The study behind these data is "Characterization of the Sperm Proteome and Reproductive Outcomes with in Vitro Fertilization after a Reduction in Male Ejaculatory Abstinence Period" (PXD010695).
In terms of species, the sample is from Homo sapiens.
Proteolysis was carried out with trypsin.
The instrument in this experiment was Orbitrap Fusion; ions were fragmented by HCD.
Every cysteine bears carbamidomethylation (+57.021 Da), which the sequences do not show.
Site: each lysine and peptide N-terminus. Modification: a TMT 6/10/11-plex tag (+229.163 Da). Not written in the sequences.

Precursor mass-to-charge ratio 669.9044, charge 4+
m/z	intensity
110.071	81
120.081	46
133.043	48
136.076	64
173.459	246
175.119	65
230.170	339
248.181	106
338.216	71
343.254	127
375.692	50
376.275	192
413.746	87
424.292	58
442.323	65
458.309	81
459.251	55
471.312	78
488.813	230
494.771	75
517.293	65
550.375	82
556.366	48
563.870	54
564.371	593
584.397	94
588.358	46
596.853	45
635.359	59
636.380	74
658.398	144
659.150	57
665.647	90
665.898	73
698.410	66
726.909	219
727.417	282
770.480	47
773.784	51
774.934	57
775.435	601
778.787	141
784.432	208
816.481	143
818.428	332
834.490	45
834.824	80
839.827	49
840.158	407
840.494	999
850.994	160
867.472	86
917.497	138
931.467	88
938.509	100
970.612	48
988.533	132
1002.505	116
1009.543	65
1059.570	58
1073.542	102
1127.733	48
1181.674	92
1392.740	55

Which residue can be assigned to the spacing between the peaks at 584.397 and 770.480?
The residue matching the gap of 186.083 is tryptophan (W), residue mass 186.079.

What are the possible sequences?
1) IQLWKPPYTDENKK - 0.99

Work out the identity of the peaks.
  376.275 y1
  424.292 y3^2+
  488.813 y4^2+
  596.853 y6^2+
  726.909 y8^2+
  775.435 y9^2+
  517.293 y9^3+
  636.380 y10^3+
  698.410 y11^3+
  778.787 y13^3+
  343.254 b1
  471.312 b2
  584.397 b3
  770.480 b4
  1127.733 b5
  564.371 b5^2+
  850.994 b10^2+
  665.647 prec-NH3^4+
  136.076 imm(Y)
  230.170 tag ion
  665.898 prec-NH3^4+ iso1
  727.417 y8^2+ iso1

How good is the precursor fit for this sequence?
theoretical_mz=669.9028; error=+2.3 ppm.

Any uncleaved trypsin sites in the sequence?
The sequence shows 1: after K13.

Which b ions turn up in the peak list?
b1, b2, b3, b4, b5 and b10.

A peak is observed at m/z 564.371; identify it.
The peak at m/z 564.371 is assigned to b5^2+, which represents the first 5 residues (IQLWK), charge 2+.